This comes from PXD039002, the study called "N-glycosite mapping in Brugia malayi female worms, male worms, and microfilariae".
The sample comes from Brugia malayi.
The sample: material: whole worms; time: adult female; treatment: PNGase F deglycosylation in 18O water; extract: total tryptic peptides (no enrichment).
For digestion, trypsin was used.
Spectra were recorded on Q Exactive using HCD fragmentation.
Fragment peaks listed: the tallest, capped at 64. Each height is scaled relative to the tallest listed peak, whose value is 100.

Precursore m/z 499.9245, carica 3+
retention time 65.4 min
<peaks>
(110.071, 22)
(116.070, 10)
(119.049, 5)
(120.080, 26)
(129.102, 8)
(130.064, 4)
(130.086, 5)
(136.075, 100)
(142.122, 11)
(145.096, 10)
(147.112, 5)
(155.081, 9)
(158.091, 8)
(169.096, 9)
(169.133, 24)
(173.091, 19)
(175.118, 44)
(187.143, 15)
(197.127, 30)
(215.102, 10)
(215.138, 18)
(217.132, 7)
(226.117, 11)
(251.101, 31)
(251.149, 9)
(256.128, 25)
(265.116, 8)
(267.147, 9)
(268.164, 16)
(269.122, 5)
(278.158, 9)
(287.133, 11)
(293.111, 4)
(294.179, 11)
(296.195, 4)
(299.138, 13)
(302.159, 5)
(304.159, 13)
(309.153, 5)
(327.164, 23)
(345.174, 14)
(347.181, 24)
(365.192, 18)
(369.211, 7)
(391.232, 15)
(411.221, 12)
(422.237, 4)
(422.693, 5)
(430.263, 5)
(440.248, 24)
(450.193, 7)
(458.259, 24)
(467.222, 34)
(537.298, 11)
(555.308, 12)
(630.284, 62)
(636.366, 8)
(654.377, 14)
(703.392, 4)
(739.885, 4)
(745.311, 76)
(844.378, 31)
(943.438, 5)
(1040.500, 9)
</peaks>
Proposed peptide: ITATAPVVDYYER (confidence 0.99)
Modified residues: none
Chemical formula: C68H104N16O22
Calculated monoisotopic mass: 1496.7511 Da
Precursor error: +0.4 ppm
Source protein: Adenylate kinase isoenzyme 1 (Bm14014, A0A0H5S4P3)
Protein positions: 166-178
Organism: Brugia malayi
Observed mass: 1496.752 Da
Peptide ends: one end was not made by the enzyme
Residues the ladder does not order: I1-T2, A3-A5
Fragment matches: 136.075: imm Y; 145.096: internal-TA-28; 155.081: internal-TA-18; 158.091: y1-17; 169.096: internal-AP; 173.091: internal-TA; 175.118: y1; 187.143: a2; 197.127: b2-18; 215.102: internal-VD; 215.138: b2; 265.116: internal-YE-28; 268.164: b3-18; 287.133: y2-17; 293.111: internal-YE; 296.195: internal-PVV; 304.159: y2; 345.174: internal-TATA; 369.211: b4-18; 411.221: internal-PVVD; 422.693: y6^2+; 430.263: a5; 440.248: b5-18; 450.193: y3-17; 458.259: b5; 467.222: y3; 537.298: b6-18; 555.308: b6; 630.284: y4; 636.366: b7-18; 654.377: b7; 745.311: y5; 844.378: y6; 943.438: y7; 1040.500: y8